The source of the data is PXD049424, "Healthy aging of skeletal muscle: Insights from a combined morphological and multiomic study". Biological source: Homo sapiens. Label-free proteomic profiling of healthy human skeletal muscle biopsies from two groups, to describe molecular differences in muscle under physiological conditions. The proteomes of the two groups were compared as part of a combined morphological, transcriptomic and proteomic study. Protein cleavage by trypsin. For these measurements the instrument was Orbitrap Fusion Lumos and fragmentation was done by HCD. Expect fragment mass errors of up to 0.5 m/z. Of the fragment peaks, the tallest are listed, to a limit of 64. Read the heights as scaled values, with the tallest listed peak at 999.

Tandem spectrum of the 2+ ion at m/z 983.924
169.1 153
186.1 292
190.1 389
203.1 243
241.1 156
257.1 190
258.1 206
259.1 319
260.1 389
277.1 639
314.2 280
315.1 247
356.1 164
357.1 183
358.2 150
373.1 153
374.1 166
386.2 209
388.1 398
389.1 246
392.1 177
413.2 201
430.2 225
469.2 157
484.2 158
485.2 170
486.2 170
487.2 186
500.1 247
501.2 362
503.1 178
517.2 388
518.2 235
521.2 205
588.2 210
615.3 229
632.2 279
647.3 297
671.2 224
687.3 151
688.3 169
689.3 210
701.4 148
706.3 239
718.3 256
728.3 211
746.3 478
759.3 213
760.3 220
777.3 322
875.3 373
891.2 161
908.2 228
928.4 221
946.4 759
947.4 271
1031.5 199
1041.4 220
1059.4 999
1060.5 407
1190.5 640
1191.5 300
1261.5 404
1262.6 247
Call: MKEEEVEALMAGQEDSNG (prob. 99%)
Elemental formula: C78H127N21O34S2
Calculated monoisotopic mass: 1965.8296 Da
Share of listed intensity explained: 63%
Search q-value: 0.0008
Protein's organism: Homo sapiens
Measured neutral mass: 1965.833 Da
Labelled peaks: 190.1 = y(2) | 259.1 = y(3)-H2O | 260.1 = b(2) | 277.1 = y(3) | 374.1 = y(4)-H2O | 389.1 = b(3) | 392.1 = y(4) | 500.1 = b(4)-H2O | 501.2 = b(4)-NH3 | 503.1 = y(5)-H2O | 518.2 = b(4) | 521.2 = y(5) | 647.3 = b(5) | 706.3 = y(7) | 718.3 = a(6) | 728.3 = b(6)-H2O | 746.3 = b(6) | 759.3 = y(8)-H2O | 777.3 = y(8) | 875.3 = b(7) | 891.2 = y(9)-NH3 | 908.2 = y(9) | 928.4 = b(8)-H2O | 946.4 = b(8) | 947.4 = b(8) isotope | 1031.5 = a(9) | 1041.4 = b(9)-H2O | 1059.4 = b(9) | 1060.5 = b(9) isotope | 1190.5 = b(10) | 1191.5 = b(10) isotope | 1261.5 = b(11) | 1262.6 = b(11) isotope